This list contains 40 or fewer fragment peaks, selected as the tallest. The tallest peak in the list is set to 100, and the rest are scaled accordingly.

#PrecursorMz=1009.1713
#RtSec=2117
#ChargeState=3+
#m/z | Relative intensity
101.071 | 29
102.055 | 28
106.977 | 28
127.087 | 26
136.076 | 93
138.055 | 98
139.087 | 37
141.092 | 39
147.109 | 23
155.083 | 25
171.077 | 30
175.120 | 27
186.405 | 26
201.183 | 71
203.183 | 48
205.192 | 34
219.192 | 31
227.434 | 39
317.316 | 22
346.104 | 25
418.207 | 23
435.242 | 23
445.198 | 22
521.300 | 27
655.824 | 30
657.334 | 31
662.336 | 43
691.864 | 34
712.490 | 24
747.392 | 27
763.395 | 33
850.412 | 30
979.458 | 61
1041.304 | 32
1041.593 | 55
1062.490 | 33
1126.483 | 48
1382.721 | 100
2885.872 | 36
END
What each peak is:
- immonium Q, 101.071
- immonium E, 102.055
- immonium Y, 136.076
- y1, 175.120
- y3-NH3, 418.207
- y3, 435.242
- y6++, 521.300
- b4, 662.336
- y9++, 691.864
- y10-NH3++, 747.392
- b5, 763.395
- b6, 850.412
- b7, 979.458
- y6, 1041.593
- b8-CH4SO, 1062.490
- b8, 1126.483
- y9, 1382.721
Candidate sequences:
* (itraq8)-NGGETSEM(ox)YLIQPEDSSK(itraq8)PYR - very likely, 90%
Formula: C116[13C]14H205N33[15N]2O45S
Share of listed intensity explained: 48%
Order not fixed by the main ion series: N1-E4, Y9-Q12, P13-D15, S16-K18, P19-Y20

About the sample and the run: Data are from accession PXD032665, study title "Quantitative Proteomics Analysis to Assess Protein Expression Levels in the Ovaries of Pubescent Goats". Sampled organism(s): Capra hircus. Sample conditions: strain: Anhui white goat; material: ovary; itraq mix: prepubertal and pubertal ovaries. Proteins were digested with trypsin. Spectra were acquired on Q Exactive HF.